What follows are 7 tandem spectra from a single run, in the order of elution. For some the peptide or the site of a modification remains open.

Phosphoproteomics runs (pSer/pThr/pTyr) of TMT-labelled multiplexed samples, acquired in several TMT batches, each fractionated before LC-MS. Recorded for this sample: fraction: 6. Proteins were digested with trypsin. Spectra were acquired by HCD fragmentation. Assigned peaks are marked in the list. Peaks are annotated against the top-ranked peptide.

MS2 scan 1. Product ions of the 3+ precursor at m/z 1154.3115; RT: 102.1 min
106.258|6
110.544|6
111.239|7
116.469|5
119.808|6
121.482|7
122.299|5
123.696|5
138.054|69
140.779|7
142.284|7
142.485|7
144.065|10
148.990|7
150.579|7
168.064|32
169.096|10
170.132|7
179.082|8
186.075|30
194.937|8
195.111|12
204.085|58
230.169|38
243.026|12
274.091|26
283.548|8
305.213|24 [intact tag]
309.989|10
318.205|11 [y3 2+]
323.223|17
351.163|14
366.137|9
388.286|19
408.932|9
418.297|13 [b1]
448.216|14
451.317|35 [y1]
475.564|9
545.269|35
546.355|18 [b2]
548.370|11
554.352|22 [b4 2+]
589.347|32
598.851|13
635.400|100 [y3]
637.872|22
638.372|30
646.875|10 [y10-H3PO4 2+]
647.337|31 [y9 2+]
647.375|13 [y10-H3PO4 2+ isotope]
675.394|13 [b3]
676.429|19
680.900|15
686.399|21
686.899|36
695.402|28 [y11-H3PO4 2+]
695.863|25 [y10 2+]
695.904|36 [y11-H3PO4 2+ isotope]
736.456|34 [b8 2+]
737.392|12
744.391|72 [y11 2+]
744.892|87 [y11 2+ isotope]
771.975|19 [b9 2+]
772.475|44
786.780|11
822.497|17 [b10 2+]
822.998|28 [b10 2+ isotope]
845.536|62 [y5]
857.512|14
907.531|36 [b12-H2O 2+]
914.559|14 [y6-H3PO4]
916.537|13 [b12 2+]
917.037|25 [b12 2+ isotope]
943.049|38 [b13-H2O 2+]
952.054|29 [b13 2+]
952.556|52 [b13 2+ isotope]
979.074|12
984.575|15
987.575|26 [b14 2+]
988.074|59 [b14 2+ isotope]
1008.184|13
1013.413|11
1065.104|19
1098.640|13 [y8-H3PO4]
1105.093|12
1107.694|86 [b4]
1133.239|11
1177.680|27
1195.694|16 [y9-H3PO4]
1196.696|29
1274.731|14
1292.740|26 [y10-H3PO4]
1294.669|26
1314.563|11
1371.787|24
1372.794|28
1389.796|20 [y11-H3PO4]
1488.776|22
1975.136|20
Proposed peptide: (tmtpro)-LQEK(tmtpro)PPAVATSTAAPPPPSS(ph)PLPSK(tmtpro)
Confidence: 0.95
Formula: C135[13C]21H258N31[15N]6O47P | Error: -2.1 ppm | Intensity explained: 51% | Specificity: one end was not made by the enzyme

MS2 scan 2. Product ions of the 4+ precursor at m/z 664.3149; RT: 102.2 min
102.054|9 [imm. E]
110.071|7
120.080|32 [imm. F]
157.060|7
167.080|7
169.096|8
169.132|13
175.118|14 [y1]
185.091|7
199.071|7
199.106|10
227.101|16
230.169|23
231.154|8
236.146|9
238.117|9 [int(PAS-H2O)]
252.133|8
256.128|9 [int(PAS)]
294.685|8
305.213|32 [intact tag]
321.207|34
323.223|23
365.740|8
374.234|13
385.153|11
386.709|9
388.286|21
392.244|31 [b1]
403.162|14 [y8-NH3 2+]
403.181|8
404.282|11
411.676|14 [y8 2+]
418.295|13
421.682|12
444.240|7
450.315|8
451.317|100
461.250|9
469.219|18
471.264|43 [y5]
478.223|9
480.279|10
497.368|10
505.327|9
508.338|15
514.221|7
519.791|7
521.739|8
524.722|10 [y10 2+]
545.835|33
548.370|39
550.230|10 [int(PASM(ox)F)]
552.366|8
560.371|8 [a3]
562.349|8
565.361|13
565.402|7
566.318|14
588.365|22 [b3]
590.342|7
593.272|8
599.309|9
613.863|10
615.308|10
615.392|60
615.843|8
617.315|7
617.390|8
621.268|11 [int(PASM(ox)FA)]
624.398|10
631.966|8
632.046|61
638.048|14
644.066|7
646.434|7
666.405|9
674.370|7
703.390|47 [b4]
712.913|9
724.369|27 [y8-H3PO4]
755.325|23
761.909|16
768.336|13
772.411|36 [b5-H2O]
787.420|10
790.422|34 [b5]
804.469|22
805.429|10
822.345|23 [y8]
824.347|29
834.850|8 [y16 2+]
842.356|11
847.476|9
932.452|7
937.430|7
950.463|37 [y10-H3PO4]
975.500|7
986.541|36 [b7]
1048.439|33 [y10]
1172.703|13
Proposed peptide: (tmtpro)-SPVDSPVPASM(ox)FAPEPSS(ph)PGAAR
Confidence: 0.75
Next best: (tmtpro)-SPVDSPVPASM(ox)FAPEPS(ph)SPGAAR - 0.15
Same sequence; the site is what is uncertain.

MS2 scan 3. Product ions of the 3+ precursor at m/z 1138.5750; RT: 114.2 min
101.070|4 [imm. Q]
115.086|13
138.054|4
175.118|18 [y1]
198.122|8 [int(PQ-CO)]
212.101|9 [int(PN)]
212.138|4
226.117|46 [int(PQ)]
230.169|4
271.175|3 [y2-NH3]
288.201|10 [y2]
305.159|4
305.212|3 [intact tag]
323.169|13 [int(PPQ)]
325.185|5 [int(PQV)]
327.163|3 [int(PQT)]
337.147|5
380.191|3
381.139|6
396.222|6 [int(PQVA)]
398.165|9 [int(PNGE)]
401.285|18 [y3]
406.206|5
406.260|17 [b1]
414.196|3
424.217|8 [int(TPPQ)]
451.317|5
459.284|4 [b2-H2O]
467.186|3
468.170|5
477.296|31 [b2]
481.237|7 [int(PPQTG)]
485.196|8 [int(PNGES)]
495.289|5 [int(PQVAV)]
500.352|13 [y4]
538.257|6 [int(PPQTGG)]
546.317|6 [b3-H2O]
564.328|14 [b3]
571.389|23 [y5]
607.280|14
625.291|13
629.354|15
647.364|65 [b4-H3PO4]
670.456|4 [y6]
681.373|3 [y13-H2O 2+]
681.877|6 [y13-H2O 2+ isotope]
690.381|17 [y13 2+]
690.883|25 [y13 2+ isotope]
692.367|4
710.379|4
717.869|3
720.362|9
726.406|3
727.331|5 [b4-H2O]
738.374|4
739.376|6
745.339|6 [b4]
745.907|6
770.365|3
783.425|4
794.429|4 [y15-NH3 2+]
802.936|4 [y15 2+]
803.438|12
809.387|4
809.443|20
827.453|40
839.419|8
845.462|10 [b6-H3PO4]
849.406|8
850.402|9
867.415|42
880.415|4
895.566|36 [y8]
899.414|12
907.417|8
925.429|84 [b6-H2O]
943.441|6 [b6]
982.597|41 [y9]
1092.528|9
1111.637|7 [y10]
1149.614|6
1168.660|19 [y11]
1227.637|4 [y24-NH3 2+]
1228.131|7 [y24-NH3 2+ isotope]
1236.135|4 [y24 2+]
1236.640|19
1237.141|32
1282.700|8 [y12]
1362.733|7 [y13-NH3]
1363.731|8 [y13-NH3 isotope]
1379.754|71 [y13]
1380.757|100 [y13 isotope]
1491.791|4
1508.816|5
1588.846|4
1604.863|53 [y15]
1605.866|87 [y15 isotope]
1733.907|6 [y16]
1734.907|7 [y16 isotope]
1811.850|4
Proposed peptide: (tmtpro)-TAST(ph)PTPPQTGGSLEPQPNGESPQVAVIIR
Confidence: 0.95
Formula: C138[13C]7H239N38[15N]2O52P | Error: -4.9 ppm | Intensity explained: 71%

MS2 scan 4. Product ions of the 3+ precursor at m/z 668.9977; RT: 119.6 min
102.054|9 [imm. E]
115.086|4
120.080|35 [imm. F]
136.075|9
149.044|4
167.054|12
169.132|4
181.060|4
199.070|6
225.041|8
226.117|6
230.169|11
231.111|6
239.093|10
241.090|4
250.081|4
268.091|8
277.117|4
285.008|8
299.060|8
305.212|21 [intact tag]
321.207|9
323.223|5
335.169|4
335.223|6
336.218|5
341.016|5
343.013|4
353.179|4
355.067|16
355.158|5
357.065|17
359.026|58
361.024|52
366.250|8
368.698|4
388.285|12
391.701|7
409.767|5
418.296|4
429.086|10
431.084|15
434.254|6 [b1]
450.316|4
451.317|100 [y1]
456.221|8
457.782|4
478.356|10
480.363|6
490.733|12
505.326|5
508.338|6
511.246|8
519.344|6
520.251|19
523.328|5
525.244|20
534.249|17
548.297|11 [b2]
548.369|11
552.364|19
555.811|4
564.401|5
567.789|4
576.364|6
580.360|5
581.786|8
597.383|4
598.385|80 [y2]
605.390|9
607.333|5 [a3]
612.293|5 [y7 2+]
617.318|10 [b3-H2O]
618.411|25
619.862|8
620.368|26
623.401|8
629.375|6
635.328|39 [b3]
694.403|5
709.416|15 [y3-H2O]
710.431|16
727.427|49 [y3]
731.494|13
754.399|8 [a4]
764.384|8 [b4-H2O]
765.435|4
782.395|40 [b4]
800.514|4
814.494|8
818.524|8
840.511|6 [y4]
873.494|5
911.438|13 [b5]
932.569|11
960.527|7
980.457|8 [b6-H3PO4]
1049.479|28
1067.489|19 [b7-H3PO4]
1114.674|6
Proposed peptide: (tmtpro)-ENSFES(ph)SLEFK(tmtpro)
Confidence: 0.90
Next best: (tmtpro)-ENSFESS(ph)LEFK(tmtpro) - 0.10
Same sequence; the site is what is uncertain.
Formula: C74[13C]14H136N15[15N]4O31P | Error: -1.3 ppm | Intensity explained: 39%

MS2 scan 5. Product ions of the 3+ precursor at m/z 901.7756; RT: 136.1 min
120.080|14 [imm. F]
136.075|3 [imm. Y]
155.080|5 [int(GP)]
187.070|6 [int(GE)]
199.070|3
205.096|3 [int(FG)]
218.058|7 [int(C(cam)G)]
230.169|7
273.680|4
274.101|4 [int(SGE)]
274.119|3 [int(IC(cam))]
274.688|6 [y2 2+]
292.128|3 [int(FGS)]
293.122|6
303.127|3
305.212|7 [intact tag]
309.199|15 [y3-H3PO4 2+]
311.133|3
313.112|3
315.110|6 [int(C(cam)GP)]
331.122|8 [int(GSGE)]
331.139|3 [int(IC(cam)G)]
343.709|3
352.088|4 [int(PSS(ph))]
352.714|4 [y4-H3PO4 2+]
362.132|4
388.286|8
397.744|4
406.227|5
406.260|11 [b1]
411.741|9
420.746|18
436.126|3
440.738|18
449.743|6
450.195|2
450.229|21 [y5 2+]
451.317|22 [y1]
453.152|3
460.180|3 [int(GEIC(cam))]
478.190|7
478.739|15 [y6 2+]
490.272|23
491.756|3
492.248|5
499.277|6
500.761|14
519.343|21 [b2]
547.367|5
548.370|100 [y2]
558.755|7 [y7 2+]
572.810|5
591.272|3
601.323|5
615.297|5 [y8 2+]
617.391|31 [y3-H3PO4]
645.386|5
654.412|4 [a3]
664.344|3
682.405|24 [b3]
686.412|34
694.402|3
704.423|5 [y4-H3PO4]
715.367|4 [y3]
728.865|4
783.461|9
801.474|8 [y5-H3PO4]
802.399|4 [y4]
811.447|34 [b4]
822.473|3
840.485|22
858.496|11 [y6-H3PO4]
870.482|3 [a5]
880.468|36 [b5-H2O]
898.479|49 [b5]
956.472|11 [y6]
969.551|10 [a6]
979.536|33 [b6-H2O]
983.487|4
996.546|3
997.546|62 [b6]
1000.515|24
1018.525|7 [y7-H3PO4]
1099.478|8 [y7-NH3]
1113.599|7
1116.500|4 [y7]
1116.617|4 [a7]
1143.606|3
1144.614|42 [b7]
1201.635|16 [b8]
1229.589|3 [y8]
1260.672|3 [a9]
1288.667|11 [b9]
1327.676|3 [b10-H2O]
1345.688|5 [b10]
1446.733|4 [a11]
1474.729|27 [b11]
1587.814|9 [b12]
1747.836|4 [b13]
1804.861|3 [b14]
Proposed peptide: (tmtpro)-TLYESVFGSGEIC(cam)GPSS(ph)PK(tmtpro)
Confidence: 0.99
Formula: C104[13C]14H186N23[15N]4O40PS | Error: -4.1 ppm | Intensity explained: 72%

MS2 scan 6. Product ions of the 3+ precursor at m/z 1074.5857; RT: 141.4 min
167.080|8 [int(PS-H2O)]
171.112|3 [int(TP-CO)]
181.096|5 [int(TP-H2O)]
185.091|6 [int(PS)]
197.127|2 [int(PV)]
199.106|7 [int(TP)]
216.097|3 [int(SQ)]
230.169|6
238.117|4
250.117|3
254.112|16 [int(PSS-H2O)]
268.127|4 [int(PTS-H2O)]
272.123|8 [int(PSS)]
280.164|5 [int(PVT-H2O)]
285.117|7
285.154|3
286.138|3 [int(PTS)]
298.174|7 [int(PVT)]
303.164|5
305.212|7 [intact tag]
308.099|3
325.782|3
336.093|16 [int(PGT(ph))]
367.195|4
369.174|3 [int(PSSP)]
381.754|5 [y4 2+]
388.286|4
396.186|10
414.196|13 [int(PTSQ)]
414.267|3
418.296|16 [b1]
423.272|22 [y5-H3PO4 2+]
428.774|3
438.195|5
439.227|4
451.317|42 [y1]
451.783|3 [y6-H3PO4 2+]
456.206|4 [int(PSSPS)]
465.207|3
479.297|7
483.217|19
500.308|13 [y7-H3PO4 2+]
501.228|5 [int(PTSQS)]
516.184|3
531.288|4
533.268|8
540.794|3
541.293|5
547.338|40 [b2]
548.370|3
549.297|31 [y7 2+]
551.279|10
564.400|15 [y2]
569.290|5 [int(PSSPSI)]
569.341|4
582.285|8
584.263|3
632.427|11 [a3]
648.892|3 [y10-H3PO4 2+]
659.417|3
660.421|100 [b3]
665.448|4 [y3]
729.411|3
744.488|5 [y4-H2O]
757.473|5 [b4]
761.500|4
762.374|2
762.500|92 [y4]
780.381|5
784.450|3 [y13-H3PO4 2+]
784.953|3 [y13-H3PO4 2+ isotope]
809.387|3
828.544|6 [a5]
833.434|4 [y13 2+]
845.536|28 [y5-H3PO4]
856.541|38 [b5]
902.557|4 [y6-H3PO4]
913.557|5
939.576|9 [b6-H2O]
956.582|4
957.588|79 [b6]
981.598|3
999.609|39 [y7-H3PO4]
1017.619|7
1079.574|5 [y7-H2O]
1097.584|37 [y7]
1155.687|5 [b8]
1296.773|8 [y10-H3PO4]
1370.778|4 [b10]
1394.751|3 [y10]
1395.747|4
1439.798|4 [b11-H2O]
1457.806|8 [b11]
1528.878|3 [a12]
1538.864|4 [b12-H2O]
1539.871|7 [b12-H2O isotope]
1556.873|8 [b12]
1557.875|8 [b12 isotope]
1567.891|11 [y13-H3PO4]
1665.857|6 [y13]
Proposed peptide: (tmtpro)-IEIPVTPTSQSVPSSPSIPGT(ph)PTLK(tmtpro)
Confidence: 0.99
Formula: C129[13C]14H240N29[15N]4O47P | Error: -4.4 ppm | Intensity explained: 82%

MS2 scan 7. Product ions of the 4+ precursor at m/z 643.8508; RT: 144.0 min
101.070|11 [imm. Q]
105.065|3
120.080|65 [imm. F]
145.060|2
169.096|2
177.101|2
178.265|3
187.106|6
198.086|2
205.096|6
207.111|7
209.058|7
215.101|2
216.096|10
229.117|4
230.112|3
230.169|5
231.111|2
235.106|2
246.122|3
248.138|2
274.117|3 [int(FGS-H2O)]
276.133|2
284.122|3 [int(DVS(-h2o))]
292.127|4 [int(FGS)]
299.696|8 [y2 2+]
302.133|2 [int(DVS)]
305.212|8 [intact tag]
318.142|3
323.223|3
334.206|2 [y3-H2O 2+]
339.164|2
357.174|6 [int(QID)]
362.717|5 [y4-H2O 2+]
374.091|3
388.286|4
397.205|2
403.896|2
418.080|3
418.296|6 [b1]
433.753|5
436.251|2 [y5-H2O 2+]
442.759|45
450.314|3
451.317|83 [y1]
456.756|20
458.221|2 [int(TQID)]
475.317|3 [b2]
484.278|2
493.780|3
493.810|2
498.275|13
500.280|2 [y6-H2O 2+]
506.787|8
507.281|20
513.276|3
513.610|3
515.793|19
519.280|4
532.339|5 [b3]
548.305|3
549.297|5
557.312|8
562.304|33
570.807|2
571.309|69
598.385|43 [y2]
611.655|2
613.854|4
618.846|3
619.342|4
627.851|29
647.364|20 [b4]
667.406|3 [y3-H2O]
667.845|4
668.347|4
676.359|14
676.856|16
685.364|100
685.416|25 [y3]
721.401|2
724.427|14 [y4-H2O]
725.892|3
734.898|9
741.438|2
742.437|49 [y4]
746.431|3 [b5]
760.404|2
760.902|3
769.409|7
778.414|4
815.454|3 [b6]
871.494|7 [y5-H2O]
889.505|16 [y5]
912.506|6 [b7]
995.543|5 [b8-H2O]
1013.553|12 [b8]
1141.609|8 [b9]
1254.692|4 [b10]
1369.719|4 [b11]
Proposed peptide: (tmtpro)-LGGDVS(-h2o)PTQIDVSQFGSFK(tmtpro)
Confidence: 0.80
Next best: (tmtpro)-LGGDVSPT(-h2o)QIDVSQFGSFK(tmtpro) - 0.05
Same sequence; the site is what is uncertain.